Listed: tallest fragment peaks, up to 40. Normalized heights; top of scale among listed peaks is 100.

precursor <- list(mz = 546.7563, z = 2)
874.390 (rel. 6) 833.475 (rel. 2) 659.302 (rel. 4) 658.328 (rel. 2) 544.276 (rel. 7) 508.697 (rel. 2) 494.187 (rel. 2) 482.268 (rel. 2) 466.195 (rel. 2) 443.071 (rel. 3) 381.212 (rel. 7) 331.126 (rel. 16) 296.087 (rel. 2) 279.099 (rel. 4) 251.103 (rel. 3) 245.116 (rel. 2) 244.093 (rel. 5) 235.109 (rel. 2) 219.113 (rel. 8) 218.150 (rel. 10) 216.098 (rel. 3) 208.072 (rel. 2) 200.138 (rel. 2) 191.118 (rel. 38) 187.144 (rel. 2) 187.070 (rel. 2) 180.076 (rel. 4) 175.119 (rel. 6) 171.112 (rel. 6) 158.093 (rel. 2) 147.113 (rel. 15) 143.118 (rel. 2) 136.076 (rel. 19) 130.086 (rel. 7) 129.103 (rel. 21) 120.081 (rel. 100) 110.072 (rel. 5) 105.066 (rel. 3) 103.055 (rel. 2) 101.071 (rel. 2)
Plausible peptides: {"AFSQDYYAK": "very strong"}
Chemical formula: C51H69N11O16
Theoretical neutral mass: 1091.4924 Da
Intensity explained: 85%
Backbone bonds with an ion: 6 of 8
Source protein: AmmeMemoRadiSam system radical SAM enzyme (amrS, A0A0B7GXE0)
Observed mass: 1091.498 Da
Residues whose order the peaks leave open: A1-F2, S3-Q4
Interpreted peaks:
immonium F	120.081
a(2)	191.118
y(1)-18	129.103
immonium Y	136.076
int SQD	331.126
y(1)	147.113
y(2)	218.150
b(2)	219.113
y(3)	381.212
y(4)	544.276
y(1)-17	130.086
y(7)	874.390
int QD	244.093
int DY	279.099
y(5)	659.302
int SQ	216.098
int DY-28	251.103
int SQDY	494.187
immonium Q	101.071
y(2)-18	200.138
int FS	235.109

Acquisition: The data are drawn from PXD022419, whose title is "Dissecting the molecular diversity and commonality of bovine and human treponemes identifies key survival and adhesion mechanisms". Experimental condition: material: cell pellet. The proteins were cleaved with trypsin. What were the spectra measured on? Q Exactive.